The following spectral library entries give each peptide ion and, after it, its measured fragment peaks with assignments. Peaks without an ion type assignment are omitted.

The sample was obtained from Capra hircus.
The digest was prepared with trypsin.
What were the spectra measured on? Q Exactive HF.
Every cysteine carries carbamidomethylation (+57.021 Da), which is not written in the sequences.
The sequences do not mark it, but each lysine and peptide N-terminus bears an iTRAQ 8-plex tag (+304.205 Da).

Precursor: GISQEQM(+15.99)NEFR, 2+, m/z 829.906
[362.230, 100.00] = b1,
[797.908, 63.32] = precursor-CH4SO++,
[1120.503, 61.59] = y9-CH4SO,
[322.188, 57.34] = y2,
[175.119, 48.19] = y1,
[475.315, 44.24] = b2,
[447.322, 29.76] = a2,
[776.371, 25.15] = y6-CH4SO,
[819.450, 21.44] = b5,
[1233.585, 20.94] = y10-CH4SO,
[562.350, 15.96] = b3,
[158.093, 15.57] = y1-NH3,
[305.162, 13.20] = y2-NH3,
[947.508, 12.31] = b6,
[1033.473, 12.21] = y8-CH4SO,
[690.399, 12.13] = b4,
[648.310, 11.56] = y5-CH4SO,
[565.274, 11.32] = y4
How sure: 0.99

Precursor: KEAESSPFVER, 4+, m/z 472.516
[433.777, 100.00] = b2++,
[369.256, 70.61] = b1++,
[550.299, 67.68] = y4,
[647.352, 66.55] = y5,
[175.119, 50.05] = y1,
[469.295, 49.44] = b3++,
[403.230, 48.24] = y3,
[102.055, 42.46] = E immonium,
[533.817, 37.70] = b4++,
[217.134, 29.10] = internal-PF-CO,
[324.180, 23.01] = y5++,
[568.329, 20.84] = b5-H2O++,
[245.129, 20.63] = internal-PF,
[287.135, 14.39] = y2-NH3,
[304.162, 13.94] = y2
How sure: 0.99